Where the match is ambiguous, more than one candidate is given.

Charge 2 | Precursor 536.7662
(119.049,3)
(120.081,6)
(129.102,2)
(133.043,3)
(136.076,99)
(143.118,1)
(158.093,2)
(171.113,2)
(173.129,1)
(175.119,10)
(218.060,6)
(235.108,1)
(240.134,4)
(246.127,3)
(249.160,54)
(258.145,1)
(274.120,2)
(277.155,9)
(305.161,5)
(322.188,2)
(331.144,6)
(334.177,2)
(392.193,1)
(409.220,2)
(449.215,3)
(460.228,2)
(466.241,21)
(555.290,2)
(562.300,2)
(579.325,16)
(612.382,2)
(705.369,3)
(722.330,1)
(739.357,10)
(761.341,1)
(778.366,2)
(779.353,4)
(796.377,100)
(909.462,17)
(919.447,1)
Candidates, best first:
1. YLGC(+57.02)LGSFR (99%)
Precursor error: +0.6 ppm | Cleavages seen: 8 of 8 | Measured neutral mass: 1071.518 Da
Fragment annotation:
- F immonium, 120.081
- C(cam) immonium, 133.043
- Y immonium, 136.076
- int LG-CO, 143.118
- y1-NH3, 158.093
- int LG, 171.113
- y1, 175.119
- int GC(+57.02), 218.060
- int SF, 235.108
- int LGS-H2O, 240.134
- int C(+57.02)L-CO, 246.127
- a2, 249.160
- int LGS, 258.145
- int C(+57.02)L, 274.120
- b2, 277.155
- y2-NH3, 305.161
- y2, 322.188
- int LGC(+57.02), 331.144
- b3, 334.177
- y3-NH3, 392.193
- y3, 409.220
- y4-NH3, 449.215
- y4, 466.241
- y5-NH3, 562.300
- y5, 579.325
- y6-NH3, 722.330
- y6, 739.357
- y7-H2O, 778.366
- y7-NH3, 779.353
- y7, 796.377
- y8, 909.462

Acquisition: The proteins underwent trypsin digestion. Mass spectrometer used: Q Exactive.